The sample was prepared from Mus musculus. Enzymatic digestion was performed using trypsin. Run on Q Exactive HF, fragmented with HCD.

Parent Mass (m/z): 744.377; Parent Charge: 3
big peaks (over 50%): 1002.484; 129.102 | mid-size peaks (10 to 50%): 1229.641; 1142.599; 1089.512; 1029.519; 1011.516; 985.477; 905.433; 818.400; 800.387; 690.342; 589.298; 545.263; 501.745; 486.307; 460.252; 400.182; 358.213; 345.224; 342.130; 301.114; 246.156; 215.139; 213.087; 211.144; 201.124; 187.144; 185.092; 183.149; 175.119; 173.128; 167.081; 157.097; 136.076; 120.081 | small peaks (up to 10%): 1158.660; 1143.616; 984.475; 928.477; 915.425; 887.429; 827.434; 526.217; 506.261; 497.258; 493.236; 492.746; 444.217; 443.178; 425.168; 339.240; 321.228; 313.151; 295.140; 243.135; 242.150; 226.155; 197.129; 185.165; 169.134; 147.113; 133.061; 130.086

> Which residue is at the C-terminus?
R (arginine).

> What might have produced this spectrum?
1. KPLFPDETTLSPSQTEDVAR [very strong]

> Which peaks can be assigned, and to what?
120.08 [immonium F], 157.10 [internal-SP-28], 167.08 [internal-SP-18], 173.13 [internal-LS-28], 175.12 [y1], 183.15 [internal-PL-28], 185.09 [internal-SP], 187.14 [internal-TL-28], 197.13 [internal-TL-18], 201.12 [internal-LS], 211.14 [internal-PL], 213.09 [internal-PD], 215.14 [internal-TL], 226.16 [b2], 246.16 [y2], 295.14 [internal-PSQ-18], 313.15 [internal-PSQ], 321.23 [b3-18], 339.24 [b3], 342.13 [internal-PDE], 345.22 [y3], 358.21 [internal-PLF], 400.18 [internal-SPSQ], 443.18 [internal-PDET], 444.22 [y8-18^2+], 460.25 [y4], 486.31 [b4], 492.75 [y9-18^2+], 493.24 [y9-17^2+], 501.75 [y9^2+], 506.26 [b9-18^2+], 545.26 [y10^2+], 589.30 [y5], 690.34 [y6], 800.39 [y7-18], 818.40 [y7], 827.43 [b7], 887.43 [y8-18], 905.43 [y8], 928.48 [b8], 984.48 [y9-18], 985.48 [y9-18 isotope], 1002.48 [y9], 1011.52 [b9-18], 1029.52 [b9], 1089.51 [y10], 1142.60 [b10], 1229.64 [b11]

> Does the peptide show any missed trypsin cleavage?
No missed cleavages.

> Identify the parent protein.
Sushi domain-containing protein 2 (Susd2, Q9DBX3), residues 659 to 678.

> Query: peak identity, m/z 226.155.
The signal at m/z 226.155 is annotated b2: the first 2 residues (KP), charge 1+.

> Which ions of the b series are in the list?
b2, b3, b4, b7, b8, b9, b10 and b11.